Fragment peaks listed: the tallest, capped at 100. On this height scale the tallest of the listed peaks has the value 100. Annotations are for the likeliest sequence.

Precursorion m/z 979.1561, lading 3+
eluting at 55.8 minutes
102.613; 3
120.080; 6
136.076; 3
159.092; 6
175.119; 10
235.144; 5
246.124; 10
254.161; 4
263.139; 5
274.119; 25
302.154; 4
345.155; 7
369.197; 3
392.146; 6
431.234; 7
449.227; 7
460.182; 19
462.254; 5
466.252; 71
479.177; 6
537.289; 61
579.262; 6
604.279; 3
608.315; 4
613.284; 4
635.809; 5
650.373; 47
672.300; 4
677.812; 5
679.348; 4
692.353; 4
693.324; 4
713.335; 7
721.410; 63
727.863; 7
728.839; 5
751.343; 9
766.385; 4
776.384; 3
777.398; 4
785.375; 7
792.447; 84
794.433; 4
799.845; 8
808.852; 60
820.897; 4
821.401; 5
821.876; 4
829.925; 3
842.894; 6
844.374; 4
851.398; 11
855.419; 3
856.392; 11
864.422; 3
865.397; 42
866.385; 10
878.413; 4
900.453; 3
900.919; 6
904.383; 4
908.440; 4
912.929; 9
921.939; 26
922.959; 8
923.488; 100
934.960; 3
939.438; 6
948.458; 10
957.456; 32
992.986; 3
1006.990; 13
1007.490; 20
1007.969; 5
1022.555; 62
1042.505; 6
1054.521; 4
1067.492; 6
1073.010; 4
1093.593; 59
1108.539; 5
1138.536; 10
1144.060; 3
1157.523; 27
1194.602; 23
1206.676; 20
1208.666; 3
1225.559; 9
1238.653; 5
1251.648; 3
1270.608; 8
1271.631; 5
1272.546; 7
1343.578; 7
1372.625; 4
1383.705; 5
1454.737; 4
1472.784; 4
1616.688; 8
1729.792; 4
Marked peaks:
Imm-F 120.08
Imm-W 159.09
y1 175.12
a2 246.12
internal PR 254.16
b2 274.12
internal AVM 302.15
b3 345.16
y3 369.20
internal FED 392.15
y4-NH3 449.23
b4 460.18
y4 466.25
internal SFED 479.18
y5 537.29
b11-H2O++ 604.28
internal PRPEQ 608.32
b11++ 613.28
y6 650.37
b12-H2O++ 677.81
internal PRPEQA 679.35
b6 713.34
y7 721.41
b13++ 751.34
y8 792.45
b14-H2O++ 799.85
b14++ 808.85
b15-H2O++ 856.39
b15++ 865.40
b16-H2O++ 912.93
b16++ 921.94
y9 923.49
b8 939.44
b17-H2O++ 948.46
b17++ 957.46
b18++ 1006.99
b18++ iso1 1007.49
y10 1022.56
b9 1067.49
y11 1093.59
b10 1138.54
y12 1206.68
b11 1225.56
b12 1372.63
b14 1616.69
b15 1729.79
Peptide call: SWADPRPEQASFEDLLAVMAALAPGHR
ID confidence: very high, 99%
Other contenders: none
Precursor mass error: +0.6 ppm; Matched intensity: 76%; Bond coverage: 22 of 26; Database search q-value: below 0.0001; Precursor neutral mass: 2934.446 Da; Order not fixed by the main ion series: S1-W2, P5-R6, P7-E8, G25-H26

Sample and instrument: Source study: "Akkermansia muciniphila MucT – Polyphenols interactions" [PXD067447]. The biological material was derived from Akkermansia muciniphila ATCC BAA-835. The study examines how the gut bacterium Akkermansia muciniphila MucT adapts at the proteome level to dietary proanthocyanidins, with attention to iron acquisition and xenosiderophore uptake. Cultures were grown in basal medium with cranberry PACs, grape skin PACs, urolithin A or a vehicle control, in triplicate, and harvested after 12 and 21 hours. The enzyme used for digestion was trypsin. MS instrument: Orbitrap Exploris 480 | fragmentation: HCD.